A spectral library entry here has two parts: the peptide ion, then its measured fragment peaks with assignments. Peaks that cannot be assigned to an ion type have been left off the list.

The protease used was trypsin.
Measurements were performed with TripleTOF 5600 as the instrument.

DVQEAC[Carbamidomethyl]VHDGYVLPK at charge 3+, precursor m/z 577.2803
101.071  90 Imm-Q | 244.167  1000 y2 | 357.248  145 y3 | 676.406  93 y6 |
685.330  194 y12-H2O^2+ | 694.343  201 y12^2+ | 749.358  102 y13-H2O^2+ | 928.480  160 y8 |
1258.615  269 y11 | 1498.697  331 y13-NH3 | 1515.739  420 y13
Estimated confidence: high

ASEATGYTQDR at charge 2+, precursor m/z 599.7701
102.055  155 Imm-E | 131.081  87 a2 | 136.077  104 Imm-Y | 141.067  105 b2-H2O |
159.075  111 b2 | 175.122  204 y1 | 270.110  357 b3-H2O | 288.120  235 b3 |
290.148  83 y2 | 341.147  110 b4-H2O | 359.151  183 b4 | 418.212  142 y3 |
442.192  112 b5-H2O | 460.203  157 b5 | 502.227  56 y4-NH3 | 519.250  499 y4 |
665.295  43 y5-NH3 | 682.315  329 y5 | 739.331  1000 y6 | 840.386  843 y7 |
893.415  103 y8-H2O | 911.422  392 y8 | 1198.531  252 parent
Estimated confidence: high

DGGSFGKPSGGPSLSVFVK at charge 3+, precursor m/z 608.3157
120.079  500 Imm-F | 129.105  879 y1-H2O | 145.060  305 a2 | 173.058  725 b2 |
186.124  302 int(GK) | 230.075  864 b3 | 299.099  474 b4-H2O | 299.140  407 int(PSGG) |
317.115  530 b4 | 393.255  267 y3 | 446.164  305 b5-H2O | 579.356  727 y5 |
692.443  343 y6 | 876.528  1000 y8 | 990.572  229 y10 | 1359.779  612 y14 |
1506.845  727 y15
Estimated confidence: high

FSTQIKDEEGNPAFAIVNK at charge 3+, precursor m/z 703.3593
120.080  190 Imm-F | 129.103  55 y1-H2O | 207.111  53 a2 | 235.109  63 b2 |
261.153  212 y2 | 360.224  114 y3 | 387.200  186 int(PAFA) | 446.201  52 b4-H2O |
464.216  52 b4 | 500.284  66 int(PAFAI) | 544.344  285 y5 | 577.291  97 b5 |
625.297  53 b11^2+ | 691.418  520 y6 | 762.441  275 y7 | 859.505  1000 y8 |
1135.530  95 b10 | 1232.547  112 b11-NH3 | 1249.555  86 b11
Estimated confidence: high